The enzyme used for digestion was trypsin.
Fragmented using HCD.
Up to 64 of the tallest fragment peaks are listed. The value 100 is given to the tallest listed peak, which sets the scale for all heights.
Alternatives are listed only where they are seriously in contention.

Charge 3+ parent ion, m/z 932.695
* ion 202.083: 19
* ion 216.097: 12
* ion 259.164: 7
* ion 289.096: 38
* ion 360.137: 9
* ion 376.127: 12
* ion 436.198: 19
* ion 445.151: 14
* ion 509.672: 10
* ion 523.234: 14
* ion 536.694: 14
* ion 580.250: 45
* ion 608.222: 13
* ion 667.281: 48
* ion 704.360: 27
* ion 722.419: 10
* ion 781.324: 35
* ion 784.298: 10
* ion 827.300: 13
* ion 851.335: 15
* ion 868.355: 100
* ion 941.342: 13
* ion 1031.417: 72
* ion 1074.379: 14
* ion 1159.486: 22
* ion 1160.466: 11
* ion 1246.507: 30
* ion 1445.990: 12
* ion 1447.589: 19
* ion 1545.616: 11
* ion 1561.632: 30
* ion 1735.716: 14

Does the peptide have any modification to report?
Yes. Present: carbamidomethylation on C1 and carbamidomethylation on C23.

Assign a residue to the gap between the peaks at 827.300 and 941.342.
Gap: 114.042 | Match: asparagine (N) | Residue mass: 114.043

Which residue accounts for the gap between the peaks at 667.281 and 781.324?
A gap of 114.043 fits asparagine (N), residue mass 114.043.

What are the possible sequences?
1. C(+57.02)QSSYSNNMYNSNSQYSNSGSTC(+57.02)R, confident

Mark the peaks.
436.198 -> y3 | 523.234 -> y4 | 580.250 -> y5 | 667.281 -> y6 | 781.324 -> y7 | 868.355 -> y8 | 1031.417 -> y9 | 1159.486 -> y10 | 1246.507 -> y11 | 1447.589 -> y13 | 1561.632 -> y14 | 289.096 -> b2 | 376.127 -> b3 | 827.300 -> b7 | 941.342 -> b8 | 851.335 -> y8-NH3 | 445.151 -> b4-H2O | 608.222 -> b5-H2O | 202.083 -> int. SN | 216.097 -> int. QS

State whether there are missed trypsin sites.
None were missed.

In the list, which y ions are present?
y3, y4, y5, y6, y7, y8, y9, y10, y11, y13 and y14.